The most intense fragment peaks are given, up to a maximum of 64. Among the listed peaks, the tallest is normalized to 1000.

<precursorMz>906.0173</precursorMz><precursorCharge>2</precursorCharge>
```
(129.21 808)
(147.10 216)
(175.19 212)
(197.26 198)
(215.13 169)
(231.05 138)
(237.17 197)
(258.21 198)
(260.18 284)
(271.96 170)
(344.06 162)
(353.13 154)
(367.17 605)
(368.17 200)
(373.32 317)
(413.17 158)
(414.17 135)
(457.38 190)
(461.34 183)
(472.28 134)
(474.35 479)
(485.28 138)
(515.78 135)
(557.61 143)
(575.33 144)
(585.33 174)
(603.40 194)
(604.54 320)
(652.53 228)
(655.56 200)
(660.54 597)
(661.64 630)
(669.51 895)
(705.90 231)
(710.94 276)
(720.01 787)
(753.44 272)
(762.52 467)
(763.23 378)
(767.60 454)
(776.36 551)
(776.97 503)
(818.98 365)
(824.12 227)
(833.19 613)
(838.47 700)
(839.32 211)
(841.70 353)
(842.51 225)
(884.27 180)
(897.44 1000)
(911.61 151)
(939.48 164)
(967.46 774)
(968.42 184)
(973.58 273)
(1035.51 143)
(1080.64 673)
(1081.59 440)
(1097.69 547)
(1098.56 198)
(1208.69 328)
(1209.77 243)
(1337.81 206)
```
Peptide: LPRPTTGDELKETLLK (firm, 99%)
PTMs: none
Elemental formula: C80H139N21O26
Calculated monoisotopic mass: 1810.0200 Da
Bonds covered: 9 of 15
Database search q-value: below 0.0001
Organism: Mycolicibacterium smegmatis
Precursor neutral mass: 1810.020 Da
Peak assignments: y1 at 147.10, y2 at 260.18, y3 at 373.32, y4 at 474.35, y5 at 603.40, y8 at 973.58, b3 at 367.17, b8 at 838.47, b9 at 967.46, b10 at 1080.64, b11 at 1208.69, b12 at 1337.81, b12++ at 669.51, b13++ at 720.01, b15++ at 833.19, y1-H2O at 129.21, y4-NH3 at 457.38, y5-H2O at 585.33, a9 at 939.48, b3 isotope at 368.17, b8 isotope at 839.32, b9 isotope at 968.42, b10 isotope at 1081.59, b11 isotope at 1209.77

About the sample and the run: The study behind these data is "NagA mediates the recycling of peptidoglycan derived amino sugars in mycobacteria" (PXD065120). The sample was prepared from Mycolicibacterium smegmatis. Proteins were proteolysed with trypsin. Spectra were acquired on Orbitrap Fusion. Fragment m/z values are accurate only to about 0.5.